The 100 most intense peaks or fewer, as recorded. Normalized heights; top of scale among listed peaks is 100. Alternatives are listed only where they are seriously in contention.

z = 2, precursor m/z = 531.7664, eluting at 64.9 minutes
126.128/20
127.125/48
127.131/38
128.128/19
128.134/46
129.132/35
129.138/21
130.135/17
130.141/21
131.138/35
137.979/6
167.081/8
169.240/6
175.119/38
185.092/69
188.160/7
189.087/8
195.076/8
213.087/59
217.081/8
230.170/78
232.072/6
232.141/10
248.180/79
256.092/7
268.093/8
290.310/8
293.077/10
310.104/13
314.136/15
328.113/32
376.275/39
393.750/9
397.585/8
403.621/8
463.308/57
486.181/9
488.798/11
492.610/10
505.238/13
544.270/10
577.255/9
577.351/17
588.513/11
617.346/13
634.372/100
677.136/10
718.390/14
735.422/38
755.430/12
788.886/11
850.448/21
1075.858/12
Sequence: DPDTGNSK[TMT6plex] [very strong, 99%]
Modifications: a TMT 6/10/11-plex tag on K8
Calculated mass: 1061.5192 Da
Error: -0.9 ppm
Intensity explained: 73%
Cleavages seen: 6 of 7
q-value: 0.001
Protein: Splicing factor 3B subunit 4 (SF3B4, Q15427)
Protein positions: 135-142
Measured neutral mass: 1061.518 Da
Order not shown by the fragments: D1-P2
Matched peaks:
* 126.13 = reporter ion
* 127.13 = reporter ion
* 127.13 = reporter ion
* 128.13 = reporter ion
* 128.13 = reporter ion
* 129.13 = reporter ion
* 129.14 = reporter ion
* 130.14 = reporter ion
* 130.14 = reporter ion
* 131.14 = reporter ion
* 185.09 = a2
* 189.09 = internal DT-CO
* 195.08 = b2-H2O
* 213.09 = b2
* 217.08 = internal DT
* 230.17 = intact tag
* 310.10 = b3-H2O
* 314.14 = internal PDT
* 328.11 = b3
* 376.28 = y1
* 463.31 = y2
* 486.18 = b5
* 577.35 = y3
* 617.35 = y4-NH3
* 634.37 = y4
* 718.39 = y5-NH3
* 735.42 = y5
* 850.45 = y6

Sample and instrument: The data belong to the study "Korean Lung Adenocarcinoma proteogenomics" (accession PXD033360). The biological material was derived from Homo sapiens. Sample details: material: lung tissue; clinical group: never-smoker lung adenocarcinoma without EGFR or ALK alteration; extract: tryptic peptides, high-pH reversed-phase fraction, global proteome; fraction: 20. Enzymatic digestion was performed using trypsin. How were the spectra acquired? On Q Exactive, using HCD.